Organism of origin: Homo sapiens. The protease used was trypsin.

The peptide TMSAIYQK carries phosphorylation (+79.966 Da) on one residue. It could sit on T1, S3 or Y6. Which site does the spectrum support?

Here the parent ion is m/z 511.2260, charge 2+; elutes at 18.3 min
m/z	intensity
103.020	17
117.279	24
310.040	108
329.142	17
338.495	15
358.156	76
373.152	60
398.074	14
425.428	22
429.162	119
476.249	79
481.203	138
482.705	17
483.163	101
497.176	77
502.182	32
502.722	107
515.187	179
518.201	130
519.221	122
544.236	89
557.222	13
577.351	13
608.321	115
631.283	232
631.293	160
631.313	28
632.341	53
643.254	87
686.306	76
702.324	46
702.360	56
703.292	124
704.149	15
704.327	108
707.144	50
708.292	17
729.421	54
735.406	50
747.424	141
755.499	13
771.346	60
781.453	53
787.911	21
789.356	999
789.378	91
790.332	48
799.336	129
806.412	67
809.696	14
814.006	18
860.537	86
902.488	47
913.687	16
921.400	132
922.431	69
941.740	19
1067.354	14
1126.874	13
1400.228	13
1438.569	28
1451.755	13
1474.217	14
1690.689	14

There is a fit between y3 at 518.201, y4 at 631.283 and y5 at 702.324 and Y6, and none between y3 at 518.201, y4 at 631.283 and y5 at 702.324 and S3. Looking at y3 at 518.201, y4 at 631.283 and y6 at 789.356, the match is with Y6, not with T1. TMSAIY[+79.9663]QK, with Y6 as the site.

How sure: 0.99
Fragment annotation:
373.152: b4-H2O
515.187: internal SAIY[+79.9663]
518.201: y3
631.283: y4
702.324: y5
771.346: y6-H2O
789.356: y6